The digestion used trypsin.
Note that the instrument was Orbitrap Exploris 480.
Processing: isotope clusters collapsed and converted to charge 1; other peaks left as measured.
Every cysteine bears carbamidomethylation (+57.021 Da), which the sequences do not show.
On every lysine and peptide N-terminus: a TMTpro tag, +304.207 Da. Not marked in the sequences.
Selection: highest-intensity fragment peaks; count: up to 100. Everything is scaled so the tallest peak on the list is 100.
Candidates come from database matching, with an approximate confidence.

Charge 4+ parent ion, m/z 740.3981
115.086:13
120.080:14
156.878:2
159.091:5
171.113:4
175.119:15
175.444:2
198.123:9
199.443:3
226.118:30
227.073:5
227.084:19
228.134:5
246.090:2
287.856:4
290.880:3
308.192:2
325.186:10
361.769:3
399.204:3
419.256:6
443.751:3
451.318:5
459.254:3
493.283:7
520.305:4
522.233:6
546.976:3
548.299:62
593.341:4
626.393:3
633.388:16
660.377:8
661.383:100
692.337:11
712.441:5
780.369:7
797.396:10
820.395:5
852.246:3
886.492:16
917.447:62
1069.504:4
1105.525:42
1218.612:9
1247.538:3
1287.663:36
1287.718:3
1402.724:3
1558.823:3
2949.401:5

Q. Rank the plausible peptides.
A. NEIPQVMNGLGVAIISTPQGLMTDR
ID confidence: 99%

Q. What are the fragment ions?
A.
661.383 b3
917.447 y8
548.299 b2
1105.525 y10
1287.663 b9
226.118 internal PQ
633.388 a3
886.492 b5
175.119 y1
692.337 y6
325.186 internal PQV
198.123 internal PQ-CO
1218.612 y11
522.233 y4
419.256 b1
820.395 y7
228.134 internal QV
520.305 a2
171.113 internal GL
1402.724 y13
1558.823 y15
246.090 internal MN

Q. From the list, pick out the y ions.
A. y1, y4, y6, y7, y8, y10, y11, y13 and y15.

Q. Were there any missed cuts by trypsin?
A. Zero.

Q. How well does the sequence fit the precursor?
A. Theoretical m/z = 740.3983, thus error = -0.2 ppm.